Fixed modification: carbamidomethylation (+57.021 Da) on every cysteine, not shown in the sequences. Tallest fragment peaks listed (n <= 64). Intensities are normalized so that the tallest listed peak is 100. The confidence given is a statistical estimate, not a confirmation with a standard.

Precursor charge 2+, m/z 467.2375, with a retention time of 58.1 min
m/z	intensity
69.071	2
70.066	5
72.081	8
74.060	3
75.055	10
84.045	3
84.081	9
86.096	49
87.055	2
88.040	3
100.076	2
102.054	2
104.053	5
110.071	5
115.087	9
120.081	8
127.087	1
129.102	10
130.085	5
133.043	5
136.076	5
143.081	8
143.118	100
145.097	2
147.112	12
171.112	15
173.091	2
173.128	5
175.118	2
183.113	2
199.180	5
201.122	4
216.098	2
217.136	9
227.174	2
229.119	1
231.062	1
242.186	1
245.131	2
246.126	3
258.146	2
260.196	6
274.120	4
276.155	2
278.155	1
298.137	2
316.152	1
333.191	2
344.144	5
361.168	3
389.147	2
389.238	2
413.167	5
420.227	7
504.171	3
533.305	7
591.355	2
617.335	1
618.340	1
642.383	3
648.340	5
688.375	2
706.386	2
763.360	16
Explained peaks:
m/z 147.112: y1+
m/z 260.196: y2+
m/z 420.227: y3+
m/z 533.305: y4+
m/z 648.340: y5+
m/z 763.360: y6+
m/z 171.112: b2+
m/z 129.102: y1-H2O+
m/z 130.085: y1-NH3+
m/z 242.186: y2-H2O+
m/z 143.118: a2+
m/z 258.146: a3+
m/z 201.122: int ID-CO
m/z 229.119: int ID
m/z 231.062: int DD
m/z 246.126: int LC-CO
m/z 274.120: int LC
m/z 344.144: int IDD
m/z 389.147: int DLC
m/z 504.171: int DDLC
m/z 84.081: imm(K-NH3)
m/z 86.096: imm(L/I)
m/z 88.040: imm(D)
m/z 133.043: imm(C(cam))
ID: GIDDLCLK - 99%
Modifications: only the fixed ones | Error: -3.5 ppm | Cleavages seen: 6 of 7 | Protein's organism: Saccharomyces cerevisiae | Residues whose order the peaks leave open: G1-I2

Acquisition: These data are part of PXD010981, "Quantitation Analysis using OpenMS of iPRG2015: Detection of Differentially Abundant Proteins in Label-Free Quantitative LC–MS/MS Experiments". Taxon: Saccharomyces cerevisiae. Sample details: strain: S288c (ATCC 204508); material: tryptic digest of whole cells with spiked-in protein digests; spike-in mixture: sample 1. Digestion: trypsin. MS2 spectra: HCD, acquired on Q Exactive.